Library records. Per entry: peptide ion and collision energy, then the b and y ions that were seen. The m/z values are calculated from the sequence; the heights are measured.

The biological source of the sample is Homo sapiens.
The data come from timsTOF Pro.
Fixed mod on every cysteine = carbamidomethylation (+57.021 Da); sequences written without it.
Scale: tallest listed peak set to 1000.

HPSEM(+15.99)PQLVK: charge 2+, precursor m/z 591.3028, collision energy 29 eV
359.265 | 1000 y3
584.377 | 739 y5
598.229 | 623 b5
731.412 | 348 y6
860.455 | 268 y7
947.487 | 862 y8
1044.539 | 732 y9

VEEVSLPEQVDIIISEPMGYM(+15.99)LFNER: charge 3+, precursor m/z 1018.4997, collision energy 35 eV
358.161 | 781 b3
544.261 | 343 b5
637.289 | 467 y10²⁺
657.345 | 190 b6
745.326 | 496 y12²⁺
801.868 | 1000 y13²⁺
1011.499 | 708 b9
1150.551 | 745 y19²⁺
1273.570 | 226 y10

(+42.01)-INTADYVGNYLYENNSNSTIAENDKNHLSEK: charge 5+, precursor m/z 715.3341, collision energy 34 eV
485.751 | 888 y8²⁺
607.294 | 888 y10²⁺
699.355 | 448 y12²⁺
715.335 | 728 y19³⁺
720.320 | 1000 b6
793.394 | 872 y14²⁺
876.410 | 760 b8
990.453 | 480 b9
1153.516 | 704 b10
1154.028 | 384 y20²⁺

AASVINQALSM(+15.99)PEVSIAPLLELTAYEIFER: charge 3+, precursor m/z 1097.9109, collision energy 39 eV
304.162 | 609 y2
451.230 | 484 y3
564.314 | 953 y4
635.819 | 414 y10²⁺
748.903 | 1000 y12²⁺
797.430 | 625 y13²⁺
856.420 | 664 y6
868.489 | 531 b9
927.457 | 445 y7
1095.588 | 461 y19²⁺

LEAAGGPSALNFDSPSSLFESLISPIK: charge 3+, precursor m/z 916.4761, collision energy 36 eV
314.171 | 475 b3
357.250 | 494 y3
385.208 | 247 b4
442.230 | 56 b5
444.282 | 167 y4
499.251 | 611 b6
557.366 | 383 y5
617.358 | 815 y11²⁺
670.450 | 1000 y6
709.401 | 327 y13²⁺
754.373 | 247 b9
757.482 | 438 y7
867.457 | 241 b10
883.964 | 401 y16²⁺
886.524 | 407 y8
981.500 | 136 b11
1033.593 | 407 y9
1128.568 | 383 b12
1153.599 | 654 y22²⁺
1182.110 | 543 y23²⁺
1233.709 | 321 y11
1243.595 | 494 b13

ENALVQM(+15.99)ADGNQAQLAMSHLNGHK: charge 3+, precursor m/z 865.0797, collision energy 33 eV
244.093 | 242 b2
315.130 | 570 b3
396.709 | 550 y7²⁺
428.214 | 698 b4
455.236 | 322 y4
527.282 | 450 b5
653.838 | 1000 y12²⁺
655.341 | 262 b6
705.379 | 503 y6
774.889 | 443 y14²⁺
792.411 | 591 y7
802.376 | 295 b7
860.913 | 523 y16²⁺
873.413 | 154 b8
896.431 | 443 y17²⁺
969.949 | 550 y18²⁺
988.440 | 537 b9
1033.978 | 893 y19²⁺
1083.513 | 618 y20²⁺
1107.573 | 262 y10

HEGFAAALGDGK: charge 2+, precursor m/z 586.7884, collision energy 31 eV
471.199 | 802 b4
684.310 | 858 b7
797.394 | 660 b8
906.468 | 1000 y10
969.442 | 208 b10
1035.510 | 604 y11

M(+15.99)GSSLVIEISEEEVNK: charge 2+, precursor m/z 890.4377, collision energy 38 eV
261.156 | 551 y2
292.096 | 430 b3
360.224 | 646 y3
489.267 | 361 y4
492.212 | 570 b5
591.281 | 607 b6
618.309 | 437 y5
704.365 | 354 b7
747.352 | 576 y6
833.407 | 386 b8
834.384 | 690 y7
946.491 | 468 b9
947.468 | 1000 y8
1076.511 | 139 y9
1162.566 | 247 b11
1189.595 | 114 y10
1288.663 | 374 y11

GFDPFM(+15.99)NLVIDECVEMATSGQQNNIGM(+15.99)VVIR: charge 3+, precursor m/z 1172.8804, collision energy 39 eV
387.271 | 782 y3
486.340 | 873 y4
672.856 | 845 y12²⁺
690.397 | 909 y6
711.281 | 282 b6
716.372 | 909 y13²⁺
802.415 | 1000 y15²⁺
917.524 | 563 y8
938.408 | 245 b8
1150.560 | 491 b10
1431.737 | 82 y13

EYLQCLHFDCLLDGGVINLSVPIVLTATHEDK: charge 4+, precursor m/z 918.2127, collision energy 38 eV
293.113 | 595 b2
528.241 | 268 y4
603.766 | 857 b9²⁺
612.335 | 881 y11²⁺
629.289 | 244 y5
683.781 | 720 b10²⁺
700.326 | 363 y6
705.385 | 833 y13²⁺
740.323 | 405 b11²⁺
761.927 | 643 y14²⁺
796.865 | 548 b12²⁺
818.949 | 750 y15²⁺
875.491 | 821 y16²⁺
911.400 | 375 b15²⁺
914.458 | 708 y8
925.025 | 1000 y17²⁺
953.536 | 470 y18²⁺
1017.477 | 315 b17²⁺
1039.560 | 262 y20²⁺
1096.102 | 637 y21²⁺
1223.663 | 310 y11
1232.659 | 161 y23²⁺
1409.763 | 435 y13

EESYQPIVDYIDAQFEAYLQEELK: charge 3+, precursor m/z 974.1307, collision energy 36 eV
259.092 | 1000 b2
260.197 | 847 y2
389.239 | 733 y3
461.748 | 713 y7²⁺
518.282 | 793 y4
637.246 | 747 b5
646.341 | 353 y5
699.351 | 646 y11²⁺
759.425 | 273 y6
847.383 | 513 b7
848.925 | 600 y14²⁺
922.488 | 280 y7
946.452 | 347 b8
993.525 | 387 y8
1037.504 | 60 y17²⁺
1269.636 | 940 y10
1337.626 | 307 b11